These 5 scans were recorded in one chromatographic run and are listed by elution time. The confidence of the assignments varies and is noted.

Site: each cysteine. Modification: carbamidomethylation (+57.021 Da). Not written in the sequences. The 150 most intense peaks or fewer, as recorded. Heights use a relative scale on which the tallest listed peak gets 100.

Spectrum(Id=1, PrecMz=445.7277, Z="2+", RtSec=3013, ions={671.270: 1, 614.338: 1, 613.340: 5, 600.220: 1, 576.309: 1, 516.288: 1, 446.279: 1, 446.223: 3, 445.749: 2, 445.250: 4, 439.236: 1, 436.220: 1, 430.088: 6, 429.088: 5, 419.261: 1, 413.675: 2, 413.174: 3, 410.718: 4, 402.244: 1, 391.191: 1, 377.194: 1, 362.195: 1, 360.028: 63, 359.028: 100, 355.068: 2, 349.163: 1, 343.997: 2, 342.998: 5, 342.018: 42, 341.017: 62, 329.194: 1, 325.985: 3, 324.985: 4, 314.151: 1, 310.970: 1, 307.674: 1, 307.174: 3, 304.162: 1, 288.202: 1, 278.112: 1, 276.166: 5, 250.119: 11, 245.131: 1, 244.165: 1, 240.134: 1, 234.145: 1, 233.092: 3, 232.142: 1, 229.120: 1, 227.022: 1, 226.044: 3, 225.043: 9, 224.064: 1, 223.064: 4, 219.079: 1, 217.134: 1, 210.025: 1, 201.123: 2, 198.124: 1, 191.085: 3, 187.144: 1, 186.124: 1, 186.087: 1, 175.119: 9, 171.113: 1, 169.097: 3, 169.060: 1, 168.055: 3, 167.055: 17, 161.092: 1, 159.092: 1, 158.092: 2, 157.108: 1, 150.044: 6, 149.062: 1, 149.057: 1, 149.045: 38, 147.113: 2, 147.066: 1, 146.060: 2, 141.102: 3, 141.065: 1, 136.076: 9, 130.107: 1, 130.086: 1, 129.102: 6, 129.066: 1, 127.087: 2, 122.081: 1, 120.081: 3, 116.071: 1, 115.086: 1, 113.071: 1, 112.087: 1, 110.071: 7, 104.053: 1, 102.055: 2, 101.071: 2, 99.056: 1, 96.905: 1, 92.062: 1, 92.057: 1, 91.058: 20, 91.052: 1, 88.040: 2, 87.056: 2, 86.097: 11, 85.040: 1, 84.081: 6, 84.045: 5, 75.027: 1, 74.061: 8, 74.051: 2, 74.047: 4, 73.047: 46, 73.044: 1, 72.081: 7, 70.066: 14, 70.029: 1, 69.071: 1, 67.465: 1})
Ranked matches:
#1 NYPNNLR [80%]
Fragment matches: 70.07 immonium P; 250.12 a2; 86.10 immonium L/I; 136.08 immonium Y; 175.12 y1; 613.34 y5; 307.17 y5^2+; 87.06 a1; 158.09 y1-NH3; 112.09 immonium R-NH3; 288.20 y2; 516.29 y4; 402.24 y3; 614.34 y5 isotope; 307.67 y5^2+ isotope; 157.11 y1-H2O; 278.11 b2

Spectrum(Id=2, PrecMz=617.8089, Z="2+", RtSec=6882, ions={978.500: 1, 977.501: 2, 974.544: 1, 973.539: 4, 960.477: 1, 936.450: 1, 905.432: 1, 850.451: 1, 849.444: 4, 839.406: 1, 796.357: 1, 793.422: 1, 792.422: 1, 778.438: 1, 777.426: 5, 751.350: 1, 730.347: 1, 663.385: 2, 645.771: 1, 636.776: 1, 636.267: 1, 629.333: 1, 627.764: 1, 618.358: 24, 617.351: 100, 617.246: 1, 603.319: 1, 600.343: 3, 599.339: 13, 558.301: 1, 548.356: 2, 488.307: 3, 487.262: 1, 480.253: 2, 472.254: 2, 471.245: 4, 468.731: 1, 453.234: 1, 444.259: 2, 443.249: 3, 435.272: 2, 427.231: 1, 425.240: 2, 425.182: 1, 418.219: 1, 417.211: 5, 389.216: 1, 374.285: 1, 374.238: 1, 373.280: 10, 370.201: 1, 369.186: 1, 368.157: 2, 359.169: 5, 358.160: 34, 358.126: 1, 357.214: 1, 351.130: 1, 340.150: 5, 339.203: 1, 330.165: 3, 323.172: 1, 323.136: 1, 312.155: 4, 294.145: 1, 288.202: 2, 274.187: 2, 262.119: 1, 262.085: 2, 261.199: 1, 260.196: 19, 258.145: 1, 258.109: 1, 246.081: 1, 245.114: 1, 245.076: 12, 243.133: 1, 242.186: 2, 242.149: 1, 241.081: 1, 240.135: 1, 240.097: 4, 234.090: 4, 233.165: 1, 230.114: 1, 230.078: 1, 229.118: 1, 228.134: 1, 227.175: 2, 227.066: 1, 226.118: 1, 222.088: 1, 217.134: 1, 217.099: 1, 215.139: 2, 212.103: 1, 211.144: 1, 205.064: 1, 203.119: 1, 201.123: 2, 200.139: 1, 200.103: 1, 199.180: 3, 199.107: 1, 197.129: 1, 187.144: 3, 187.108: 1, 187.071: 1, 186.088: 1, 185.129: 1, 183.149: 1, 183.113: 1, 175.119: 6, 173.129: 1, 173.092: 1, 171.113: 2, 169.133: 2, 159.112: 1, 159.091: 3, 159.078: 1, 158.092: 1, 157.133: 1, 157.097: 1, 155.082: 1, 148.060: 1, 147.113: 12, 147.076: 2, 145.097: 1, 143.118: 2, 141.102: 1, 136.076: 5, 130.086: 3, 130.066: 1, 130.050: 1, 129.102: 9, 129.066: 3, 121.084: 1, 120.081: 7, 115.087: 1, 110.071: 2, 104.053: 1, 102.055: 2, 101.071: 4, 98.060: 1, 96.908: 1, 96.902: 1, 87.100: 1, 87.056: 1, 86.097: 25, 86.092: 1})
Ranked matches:
#1 EQQGEDLFLR [99%]
Fragment matches: 358.16 EDL internal; 86.10 immonium L/I; 120.08 immonium F; 175.12 y1; 340.15 EDL-H2O internal; 849.44 y7; 240.10 b2-H2O; 101.07 immonium Q; 102.06 a1; 663.39 y5; 435.27 y3; 977.50 y8; 548.36 y4; 288.20 y2; 480.25 y8-H2O^2+; 368.16 b3-H2O; 960.48 y8-NH3; 258.11 b2; 792.42 y6; 850.45 y7 isotope; 241.08 b2-NH3; 121.08 immonium F isotope; 87.10 immonium L/I isotope; 978.50 y8 isotope; 230.11 a2; 158.09 y1-NH3; 425.18 b4-H2O; 793.42 y6 isotope

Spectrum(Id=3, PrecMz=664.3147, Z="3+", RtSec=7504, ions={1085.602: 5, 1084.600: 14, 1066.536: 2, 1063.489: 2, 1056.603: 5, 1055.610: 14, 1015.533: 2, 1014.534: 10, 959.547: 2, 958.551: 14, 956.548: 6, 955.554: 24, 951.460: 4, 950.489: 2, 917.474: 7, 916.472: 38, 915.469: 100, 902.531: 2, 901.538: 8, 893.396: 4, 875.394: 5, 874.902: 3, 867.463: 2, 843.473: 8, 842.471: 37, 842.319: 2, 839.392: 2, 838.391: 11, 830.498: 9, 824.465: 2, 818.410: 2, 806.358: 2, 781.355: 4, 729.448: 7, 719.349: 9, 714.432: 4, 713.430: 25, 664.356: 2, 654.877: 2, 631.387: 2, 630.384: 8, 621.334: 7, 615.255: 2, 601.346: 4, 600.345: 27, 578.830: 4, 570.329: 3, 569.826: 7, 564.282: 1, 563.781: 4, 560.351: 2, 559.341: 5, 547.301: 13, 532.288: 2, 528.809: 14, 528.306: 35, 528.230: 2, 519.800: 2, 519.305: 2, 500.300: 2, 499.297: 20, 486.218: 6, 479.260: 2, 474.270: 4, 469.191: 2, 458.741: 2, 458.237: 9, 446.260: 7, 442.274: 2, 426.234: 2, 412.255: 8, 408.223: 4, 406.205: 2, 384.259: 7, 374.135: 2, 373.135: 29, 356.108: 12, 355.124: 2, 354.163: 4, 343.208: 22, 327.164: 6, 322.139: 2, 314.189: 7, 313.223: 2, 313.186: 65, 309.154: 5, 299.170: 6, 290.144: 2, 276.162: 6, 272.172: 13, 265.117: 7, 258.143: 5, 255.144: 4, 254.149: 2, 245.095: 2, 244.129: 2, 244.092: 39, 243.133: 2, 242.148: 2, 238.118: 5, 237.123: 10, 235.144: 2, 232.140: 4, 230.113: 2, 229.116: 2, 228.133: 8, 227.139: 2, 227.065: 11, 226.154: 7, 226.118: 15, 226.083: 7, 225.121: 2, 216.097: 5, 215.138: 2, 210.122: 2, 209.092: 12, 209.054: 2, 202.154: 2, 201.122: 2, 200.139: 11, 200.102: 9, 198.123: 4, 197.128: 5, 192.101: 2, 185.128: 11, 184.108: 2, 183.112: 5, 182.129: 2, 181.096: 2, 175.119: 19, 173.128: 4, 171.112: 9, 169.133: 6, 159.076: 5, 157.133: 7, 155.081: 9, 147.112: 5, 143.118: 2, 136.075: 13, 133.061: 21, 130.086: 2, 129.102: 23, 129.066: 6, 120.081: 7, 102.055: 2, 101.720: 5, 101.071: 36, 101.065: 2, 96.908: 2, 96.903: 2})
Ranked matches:
#1 NKYEFDKDLGCFALDR [90%]
Fragment matches: 175.12 y1; 226.12 b2-NH3; 136.08 immonium Y; 838.39 y7; 120.08 immonium F; 621.33 y5; 951.46 y8; 781.36 y6; 474.27 y4; 874.90 y14^2+; 839.39 y7 isotope; 406.21 b3; 102.06 immonium E; 290.14 y2

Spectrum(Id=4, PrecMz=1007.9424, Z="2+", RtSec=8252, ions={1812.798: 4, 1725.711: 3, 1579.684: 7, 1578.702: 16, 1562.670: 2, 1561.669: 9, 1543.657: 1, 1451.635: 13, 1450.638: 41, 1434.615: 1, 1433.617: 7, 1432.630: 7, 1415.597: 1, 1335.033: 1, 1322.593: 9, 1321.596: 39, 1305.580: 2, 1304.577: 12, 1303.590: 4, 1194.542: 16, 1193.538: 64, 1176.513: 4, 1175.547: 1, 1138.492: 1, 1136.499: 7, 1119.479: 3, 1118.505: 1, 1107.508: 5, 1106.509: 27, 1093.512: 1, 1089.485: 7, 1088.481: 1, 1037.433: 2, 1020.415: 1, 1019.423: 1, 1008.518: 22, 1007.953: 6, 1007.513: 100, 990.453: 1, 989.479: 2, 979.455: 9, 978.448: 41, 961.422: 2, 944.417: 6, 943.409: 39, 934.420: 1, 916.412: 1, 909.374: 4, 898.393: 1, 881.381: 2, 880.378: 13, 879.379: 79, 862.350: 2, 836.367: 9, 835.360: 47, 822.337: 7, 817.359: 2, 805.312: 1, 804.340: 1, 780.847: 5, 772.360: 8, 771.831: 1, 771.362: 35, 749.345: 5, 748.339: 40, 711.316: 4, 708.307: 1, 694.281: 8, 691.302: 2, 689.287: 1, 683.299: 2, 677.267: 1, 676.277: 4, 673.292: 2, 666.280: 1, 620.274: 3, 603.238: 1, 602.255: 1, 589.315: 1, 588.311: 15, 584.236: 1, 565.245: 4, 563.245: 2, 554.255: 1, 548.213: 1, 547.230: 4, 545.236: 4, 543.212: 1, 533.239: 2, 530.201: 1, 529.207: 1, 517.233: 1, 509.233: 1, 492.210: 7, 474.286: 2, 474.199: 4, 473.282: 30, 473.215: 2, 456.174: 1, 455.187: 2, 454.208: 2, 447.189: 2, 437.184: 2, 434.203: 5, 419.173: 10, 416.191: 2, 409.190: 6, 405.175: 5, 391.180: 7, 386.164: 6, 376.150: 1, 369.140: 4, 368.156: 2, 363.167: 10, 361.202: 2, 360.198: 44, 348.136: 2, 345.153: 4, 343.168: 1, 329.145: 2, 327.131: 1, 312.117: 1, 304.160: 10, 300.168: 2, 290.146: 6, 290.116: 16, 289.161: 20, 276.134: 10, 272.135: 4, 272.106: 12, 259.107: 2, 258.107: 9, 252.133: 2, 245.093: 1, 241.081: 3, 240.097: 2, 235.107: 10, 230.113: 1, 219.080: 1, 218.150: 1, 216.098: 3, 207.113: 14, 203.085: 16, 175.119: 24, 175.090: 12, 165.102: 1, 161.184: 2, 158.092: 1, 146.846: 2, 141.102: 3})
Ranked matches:
#1 AMSFQEQSQVMCDLANR [99%]
Fragment matches: 879.38 y7; 1193.54 y10; 360.20 y3; 1450.64 y12; 978.45 y8; 748.34 y6; 1321.60 y11; 473.28 y4; 1106.51 y9; 175.12 y1; 289.16 y2; 290.12 b3; 1194.54 y10 isotope; 1578.70 y13; 203.09 b2; 588.31 y5; 207.11 SF-CO internal; 1451.64 y12 isotope; 880.38 y7 isotope; 1304.58 y11-NH3; 175.09 a2; 272.11 b3-H2O; 363.17 SFQ internal; 419.17 b4-H2O; 276.13 FQ internal; 235.11 SF internal; 258.11 QE internal; 979.46 y8 isotope; 1561.67 y13-NH3; 1322.59 y11 isotope; 694.28 b6; 1432.63 y12-H2O; 822.34 b7; 1089.49 y9-NH3; 1136.50 b10; 492.21 SFQE internal; 386.16 QEQ internal; 409.19 a4; 405.18 FQE internal; 780.85 y13-H2O^2+; 1107.51 y9 isotope; 749.35 y6 isotope; 909.37 b8; 272.14 y2-NH3; 676.28 b6-H2O; 1303.59 y11-H2O; 345.15 SFQ-H2O internal; 565.25 b5; 1176.51 y10-NH3; 1812.80 y15; 547.23 b5-H2O; 1119.48 b10-NH3; 216.10 QS internal; 437.18 b4; 474.29 y4 isotope; 361.20 y3 isotope; 1562.67 y13-NH3 isotope; 240.10 QE-H2O internal; 862.35 y7-NH3; 1305.58 y11-NH3 isotope; 961.42 y8-NH3; 1037.43 b9; 368.16 QEQ-H2O internal; 881.38 a8; 1020.42 b9-NH3; 548.21 b5-NH3; 589.32 y5 isotope; 1019.42 b9-H2O; 158.09 y1-NH3; 219.08 MS internal; 343.17 y3-NH3; 804.34 b7-H2O; 898.39 y15-NH3^2+; 230.11 QE-CO internal; 805.31 b7-NH3

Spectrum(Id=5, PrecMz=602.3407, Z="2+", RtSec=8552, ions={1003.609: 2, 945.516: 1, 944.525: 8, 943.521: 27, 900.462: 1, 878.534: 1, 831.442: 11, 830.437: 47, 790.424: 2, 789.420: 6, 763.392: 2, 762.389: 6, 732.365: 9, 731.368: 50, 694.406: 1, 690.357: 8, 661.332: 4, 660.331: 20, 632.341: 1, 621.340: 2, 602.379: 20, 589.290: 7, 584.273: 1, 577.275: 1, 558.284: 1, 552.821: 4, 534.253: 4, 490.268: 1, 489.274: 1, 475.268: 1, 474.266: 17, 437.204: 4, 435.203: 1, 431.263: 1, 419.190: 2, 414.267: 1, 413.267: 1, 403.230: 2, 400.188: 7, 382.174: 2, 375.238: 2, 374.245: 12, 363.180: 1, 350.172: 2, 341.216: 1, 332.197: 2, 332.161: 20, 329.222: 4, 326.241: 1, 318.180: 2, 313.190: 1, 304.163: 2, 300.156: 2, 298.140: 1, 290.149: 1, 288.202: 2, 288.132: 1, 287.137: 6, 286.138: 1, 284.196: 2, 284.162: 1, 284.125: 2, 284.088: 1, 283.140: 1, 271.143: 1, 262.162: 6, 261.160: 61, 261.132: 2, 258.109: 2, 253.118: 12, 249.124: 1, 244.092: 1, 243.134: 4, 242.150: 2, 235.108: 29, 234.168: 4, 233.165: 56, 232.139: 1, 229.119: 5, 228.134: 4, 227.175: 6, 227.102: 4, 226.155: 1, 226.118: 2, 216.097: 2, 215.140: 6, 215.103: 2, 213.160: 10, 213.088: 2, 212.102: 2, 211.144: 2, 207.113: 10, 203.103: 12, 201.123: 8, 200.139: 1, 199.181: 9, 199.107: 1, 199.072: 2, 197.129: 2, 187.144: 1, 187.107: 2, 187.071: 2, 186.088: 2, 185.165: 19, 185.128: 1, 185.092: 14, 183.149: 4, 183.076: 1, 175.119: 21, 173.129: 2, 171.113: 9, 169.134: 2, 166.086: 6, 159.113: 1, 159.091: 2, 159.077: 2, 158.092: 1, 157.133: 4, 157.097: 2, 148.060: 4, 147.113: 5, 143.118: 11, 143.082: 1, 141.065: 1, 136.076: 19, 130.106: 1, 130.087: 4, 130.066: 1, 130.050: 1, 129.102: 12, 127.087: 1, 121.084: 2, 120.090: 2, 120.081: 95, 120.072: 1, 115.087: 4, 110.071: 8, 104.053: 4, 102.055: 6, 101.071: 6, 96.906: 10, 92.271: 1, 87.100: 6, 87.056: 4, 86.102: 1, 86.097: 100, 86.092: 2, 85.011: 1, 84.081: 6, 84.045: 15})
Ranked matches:
#1 FLIVAADAVER [99%]
Fragment matches: 86.10 immonium L/I; 120.08 immonium F; 261.16 b2; 233.17 a2; 731.37 y7; 830.44 y8; 943.52 y9; 175.12 y1; 660.33 y6; 185.17 IV-CO internal; 474.27 y4; 84.05 immonium E-H2O; 374.25 b3; 831.44 y8 isotope; 213.16 IV internal; 732.37 y7 isotope; 199.18 LI-CO internal; 944.53 y9 isotope; 201.12 VE-CO internal; 589.29 y5; 262.16 b2 isotope; 102.06 immonium E; 287.14 y2-NH3; 227.18 LI internal; 87.10 immonium L/I isotope; 229.12 VE internal; 661.33 y6 isotope; 234.17 a2 isotope; 115.09 AA-CO internal; 284.20 IVA internal; 304.16 y2; 121.08 immonium F isotope; 258.11 AAD internal; 159.08 AD-CO internal; 187.07 AD internal; 300.16 AVE internal; 403.23 y3; 158.09 y1-NH3; 475.27 y4 isotope; 326.24 LIV internal; 286.14 DAV internal; 143.08 AA internal
Apparently also in the isolation window: AVATQSLQELCINSIR/3 at m/z 601.65, with 171.11 b2; 242.15 b3; 288.20 y2; 375.24 y3; 489.27 y4; 558.28 b6; 762.39 y6

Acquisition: Sample from Phormidium sp. OSCR. Experimental condition: material: cell pellet; treatment: 13C-bicarbonate (2% 13C); setting: stirred photobioreactor, 16:8 h light:dark. Cleaved with trypsin. Measured on Q Exactive (HCD).